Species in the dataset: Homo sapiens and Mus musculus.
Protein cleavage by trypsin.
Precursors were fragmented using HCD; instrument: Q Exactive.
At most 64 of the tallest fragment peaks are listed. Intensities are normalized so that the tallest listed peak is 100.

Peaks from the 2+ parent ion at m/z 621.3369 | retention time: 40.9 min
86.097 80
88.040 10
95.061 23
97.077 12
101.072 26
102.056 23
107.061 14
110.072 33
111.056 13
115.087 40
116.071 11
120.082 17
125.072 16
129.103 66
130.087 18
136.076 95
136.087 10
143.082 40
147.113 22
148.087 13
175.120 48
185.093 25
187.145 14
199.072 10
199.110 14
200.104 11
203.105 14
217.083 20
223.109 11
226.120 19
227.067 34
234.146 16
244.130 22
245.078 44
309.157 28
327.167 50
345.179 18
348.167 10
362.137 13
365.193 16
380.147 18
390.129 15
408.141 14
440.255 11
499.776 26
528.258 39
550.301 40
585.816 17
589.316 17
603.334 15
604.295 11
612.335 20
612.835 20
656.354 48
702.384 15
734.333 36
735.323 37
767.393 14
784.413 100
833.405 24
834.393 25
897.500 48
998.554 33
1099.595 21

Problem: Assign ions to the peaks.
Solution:
  175.120 y1 +R
  365.193 y2 +W[Trp->Kynurenin]
  528.258 y3 +Y
  656.354 y4 +K
  784.413 y5 +Q
  897.500 y6 +I
  998.554 y7 +T
  499.776 y7^2
  1099.595 y8 +T
  550.301 y8^2
  585.816 y9^2 +A
  143.082 b2 +AA
  244.130 b3 +T
  345.179 b4 +T
  348.167 y2-NH3
  767.393 y5-NH3
  125.072 b2-H2O
  226.120 b3-H2O
  327.167 b4-H2O
  440.255 b5-H2O
  115.087 a2
  612.335 prec-H2O^2
  185.093 internal-TT-H2O
  203.105 internal-TT
  86.097 immonium L/I
  101.072 immonium Q
  136.076 immonium Y
  612.835 prec-H2O^2+i

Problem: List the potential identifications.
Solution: AATTIQKYW[Trp->Kynurenin]R, probability 0.90

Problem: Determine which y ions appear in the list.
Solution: y1, y2, y3, y4, y5, y6, y7, y8 and y9.

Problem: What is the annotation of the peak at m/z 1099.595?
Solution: m/z 1099.595 is due to y8, that is, the last 8 residues (TTIQKYWR), charge 1+.

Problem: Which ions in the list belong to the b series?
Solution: b2, b3 and b4.